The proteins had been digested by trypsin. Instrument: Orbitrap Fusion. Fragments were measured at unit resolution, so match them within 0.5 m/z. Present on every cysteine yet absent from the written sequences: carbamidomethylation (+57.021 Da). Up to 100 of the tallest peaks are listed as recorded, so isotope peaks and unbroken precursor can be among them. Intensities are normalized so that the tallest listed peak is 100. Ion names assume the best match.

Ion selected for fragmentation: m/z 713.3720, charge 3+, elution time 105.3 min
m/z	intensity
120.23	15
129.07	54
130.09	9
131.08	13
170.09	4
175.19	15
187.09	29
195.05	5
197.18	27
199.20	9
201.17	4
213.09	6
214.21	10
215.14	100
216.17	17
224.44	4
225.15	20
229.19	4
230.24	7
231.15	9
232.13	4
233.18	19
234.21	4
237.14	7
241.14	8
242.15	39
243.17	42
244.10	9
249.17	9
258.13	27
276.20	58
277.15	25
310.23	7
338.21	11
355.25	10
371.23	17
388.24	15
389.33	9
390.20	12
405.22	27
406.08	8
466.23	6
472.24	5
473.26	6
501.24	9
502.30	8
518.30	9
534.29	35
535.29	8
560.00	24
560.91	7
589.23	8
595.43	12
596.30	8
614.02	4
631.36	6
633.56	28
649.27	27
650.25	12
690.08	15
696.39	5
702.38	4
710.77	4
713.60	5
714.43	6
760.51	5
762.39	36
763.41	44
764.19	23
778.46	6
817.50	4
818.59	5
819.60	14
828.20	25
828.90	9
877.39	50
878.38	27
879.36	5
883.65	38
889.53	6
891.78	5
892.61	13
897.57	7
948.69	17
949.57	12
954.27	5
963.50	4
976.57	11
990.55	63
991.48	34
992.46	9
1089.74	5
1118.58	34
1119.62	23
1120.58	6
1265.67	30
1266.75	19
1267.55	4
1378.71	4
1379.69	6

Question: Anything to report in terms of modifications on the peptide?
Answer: No, nothing to report.

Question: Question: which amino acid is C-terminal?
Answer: Arginine (R)

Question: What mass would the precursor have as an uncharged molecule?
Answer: It comes to 2137.094 Da, via (m/z − 1.00728) × 3.

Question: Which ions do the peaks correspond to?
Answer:
- y1 +R, 175.19
- y2 +T, 276.20
- y3 +E, 405.22
- y4 +E, 534.29
- y5 +D, 649.27
- y6 +L, 762.39
- y7 +D, 877.39
- y8 +L, 990.55
- y9 +K, 1118.58
- y9^2, 560.00
- y10 +F, 1265.67
- y10^2, 633.56
- y11 +L, 1378.71
- y11^2, 690.08
- y12^2 +F, 763.41
- y13^2 +E, 828.20
- y15^2 +LQ, 948.69
- b2 +EL, 243.17
- b6, 760.51
- y2-18, 258.13
- y3-17, 388.24
- b2-18, 225.15
- b3-18, 338.21
- b4-18, 466.23
- a2, 215.14
- b5-18 or y14^3, 595.43
- immonium F, 120.23
- y3 M+1, 406.08
- y4 M+1, 535.29
- y5 M+1, 650.25
- y7 M+1, 878.38
- y8 M+1, 991.48
- y9 M+1, 1119.62
- y10 M+1, 1266.75

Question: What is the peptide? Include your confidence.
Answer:
- ELLQEFLFKLDLDEETR, probability 0.99